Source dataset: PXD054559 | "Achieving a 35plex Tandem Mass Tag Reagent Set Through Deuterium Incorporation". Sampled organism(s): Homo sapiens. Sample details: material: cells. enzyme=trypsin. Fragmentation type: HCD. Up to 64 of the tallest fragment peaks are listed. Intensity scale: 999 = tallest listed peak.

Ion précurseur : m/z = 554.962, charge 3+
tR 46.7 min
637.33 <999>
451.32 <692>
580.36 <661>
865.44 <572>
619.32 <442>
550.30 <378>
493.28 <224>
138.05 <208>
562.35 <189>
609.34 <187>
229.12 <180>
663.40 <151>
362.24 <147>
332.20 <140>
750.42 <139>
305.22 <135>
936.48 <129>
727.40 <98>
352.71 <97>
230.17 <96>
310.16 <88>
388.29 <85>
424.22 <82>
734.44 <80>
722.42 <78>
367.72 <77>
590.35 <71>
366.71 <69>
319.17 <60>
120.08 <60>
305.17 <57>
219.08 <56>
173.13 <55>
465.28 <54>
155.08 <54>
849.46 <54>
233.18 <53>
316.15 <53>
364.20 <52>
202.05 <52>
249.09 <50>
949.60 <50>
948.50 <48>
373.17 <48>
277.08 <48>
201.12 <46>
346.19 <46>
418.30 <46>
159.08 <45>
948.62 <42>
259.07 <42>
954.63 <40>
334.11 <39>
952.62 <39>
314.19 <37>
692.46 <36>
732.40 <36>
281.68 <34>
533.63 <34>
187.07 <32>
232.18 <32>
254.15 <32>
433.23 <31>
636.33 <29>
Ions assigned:
| m/z | ion |
|---|---|
| 451.32 | y1 +K[TMTpro] |
| 580.36 | y2 +E |
| 727.40 | y3 +M[Oxidation] |
| 364.20 | y3++ |
| 362.24 | b1 +[TMTpro]-G |
| 493.28 | b2 +M |
| 550.30 | b3 +G |
| 637.33 | b4 +S |
| 750.42 | b5 +L |
| 865.44 | b6 +D |
| 936.48 | b7 +A |
| 562.35 | y2-H2O |
| 281.68 | y2-H2O++ |
| 663.40 | y3-CH4SO |
| 332.20 | y3-CH4SO++ |
| 734.44 | y4-CH4SO |
| 849.46 | y5-CH4SO |
| 619.32 | b4-H2O |
| 732.40 | b5-H2O |
| 465.28 | a2 |
| 609.34 | a4 |
| 722.42 | a5 |
| 533.63 | precursor-CH4SO+++ |
| 159.08 | DA-CO internal |
| 173.13 | SL-CO internal |
| 187.07 | DA internal |
| 201.12 | SL internal |
| 219.08 | AM[Oxidation] internal |
| 229.12 | LD internal |
| 249.09 | M[Oxidation]E-CO internal |
| 259.07 | M[Oxidation]E-H2O internal |
| 277.08 | M[Oxidation]E internal |
| 316.15 | SLD internal |
| 334.11 | DAM[Oxidation] internal |
| 373.17 | GSLD internal |
| 305.22 | tag ion |
Assignment: [TMTpro]-GMGSLDAM[Oxidation]EK[TMTpro]
Confidence: 99%
Mods: a TMTpro tag on the N-terminus, oxidation on M8 and a TMTpro tag on K10
Calculated monoisotopic mass: 1661.8614 Da
Share of listed intensity explained: 79%
Cleavages seen: 9 of 9
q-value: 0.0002
From protein: Inosine-5'-monophosphate dehydrogenase 1 (IMPDH1, P20839)
Protein's organism: Homo sapiens